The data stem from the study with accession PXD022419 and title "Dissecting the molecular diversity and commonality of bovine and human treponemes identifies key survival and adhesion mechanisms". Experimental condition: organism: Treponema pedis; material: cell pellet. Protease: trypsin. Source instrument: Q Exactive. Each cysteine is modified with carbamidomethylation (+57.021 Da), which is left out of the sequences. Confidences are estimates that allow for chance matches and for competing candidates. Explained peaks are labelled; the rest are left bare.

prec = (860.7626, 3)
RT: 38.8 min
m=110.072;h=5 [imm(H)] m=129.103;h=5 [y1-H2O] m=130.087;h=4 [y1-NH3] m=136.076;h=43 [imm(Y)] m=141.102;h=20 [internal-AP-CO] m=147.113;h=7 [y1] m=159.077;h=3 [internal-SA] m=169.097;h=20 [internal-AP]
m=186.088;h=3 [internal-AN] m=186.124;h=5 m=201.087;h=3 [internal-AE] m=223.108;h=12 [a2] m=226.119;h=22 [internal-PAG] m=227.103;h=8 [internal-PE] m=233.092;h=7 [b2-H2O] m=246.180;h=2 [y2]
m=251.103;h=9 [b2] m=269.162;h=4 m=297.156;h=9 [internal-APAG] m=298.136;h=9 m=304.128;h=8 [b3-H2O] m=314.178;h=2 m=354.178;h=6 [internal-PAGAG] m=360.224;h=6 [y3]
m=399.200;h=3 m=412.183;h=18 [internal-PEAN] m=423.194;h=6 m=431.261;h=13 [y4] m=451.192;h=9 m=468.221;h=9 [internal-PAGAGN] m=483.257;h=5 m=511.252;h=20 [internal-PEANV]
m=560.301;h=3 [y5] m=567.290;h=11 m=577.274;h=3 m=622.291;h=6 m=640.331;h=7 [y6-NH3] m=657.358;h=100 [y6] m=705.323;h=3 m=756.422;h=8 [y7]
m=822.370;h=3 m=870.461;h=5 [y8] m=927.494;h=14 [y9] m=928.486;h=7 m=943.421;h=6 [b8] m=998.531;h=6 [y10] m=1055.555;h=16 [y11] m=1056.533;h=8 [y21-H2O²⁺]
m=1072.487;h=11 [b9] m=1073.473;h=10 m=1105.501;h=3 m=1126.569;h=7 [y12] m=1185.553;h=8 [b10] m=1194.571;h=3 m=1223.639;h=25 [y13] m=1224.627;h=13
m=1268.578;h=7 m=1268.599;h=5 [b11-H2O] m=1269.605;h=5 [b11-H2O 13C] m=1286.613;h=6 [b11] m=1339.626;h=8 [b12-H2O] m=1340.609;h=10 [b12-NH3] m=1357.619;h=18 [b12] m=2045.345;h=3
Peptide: YSAELQNHEITAPAGAGNVPEANVK
Certainty: 0.99
PTMs: none
Formula: C111H174N32O39
Explained intensity: 83%
Backbone bonds with an ion: 18 of 24
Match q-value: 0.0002
Measured neutral mass: 2579.266 Da
Stretches of unproven order: Y1-S2, A3-H8